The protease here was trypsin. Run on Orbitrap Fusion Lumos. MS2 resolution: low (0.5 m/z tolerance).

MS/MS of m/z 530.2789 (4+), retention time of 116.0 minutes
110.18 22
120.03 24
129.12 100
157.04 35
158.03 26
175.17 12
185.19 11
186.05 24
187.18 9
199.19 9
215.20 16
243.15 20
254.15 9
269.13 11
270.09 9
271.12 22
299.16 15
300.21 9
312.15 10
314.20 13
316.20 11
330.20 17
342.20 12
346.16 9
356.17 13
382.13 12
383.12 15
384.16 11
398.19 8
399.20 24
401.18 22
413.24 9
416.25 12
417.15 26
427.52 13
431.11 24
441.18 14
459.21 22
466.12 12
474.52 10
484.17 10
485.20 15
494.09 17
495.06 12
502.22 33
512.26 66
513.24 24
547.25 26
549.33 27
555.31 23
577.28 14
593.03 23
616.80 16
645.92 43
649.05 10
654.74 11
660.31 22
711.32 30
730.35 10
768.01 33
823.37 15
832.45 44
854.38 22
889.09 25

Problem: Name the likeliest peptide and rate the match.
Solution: GVNAIELMHDAIGHIMQLR
Confidence: 0.99

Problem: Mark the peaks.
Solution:
  110.18 imm. H
  129.12 a(2)
  157.04 b(2)
  175.17 y(1)
  243.15 a(3)
  271.12 b(3)
  342.20 b(4)
  398.19 y(3)-H2O
  399.20 y(3)-NH3 or y(6)^2+
  416.25 y(3)
  512.26 y(13)^3+
  547.25 y(4)
  577.28 y(10)^2+
  645.92 y(11)^2+
  660.31 y(5)
  711.32 y(12)^2+
  768.01 y(13)^2+
  832.45 y(14)^2+
  854.38 y(7)
  889.09 y(15)^2+

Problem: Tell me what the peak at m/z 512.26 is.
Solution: m/z 512.26, ion y(13)^3+, the last 13 residues (LMHDAIGHIMQLR), charge 3+.

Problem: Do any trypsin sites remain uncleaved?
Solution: No missed sites.

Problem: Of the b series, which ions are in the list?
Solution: b2, b3 and b4.

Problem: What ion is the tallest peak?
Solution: The ion at m/z 129.12 is a(2), corresponding to the first 2 residues (GV), charge 1+, minus CO.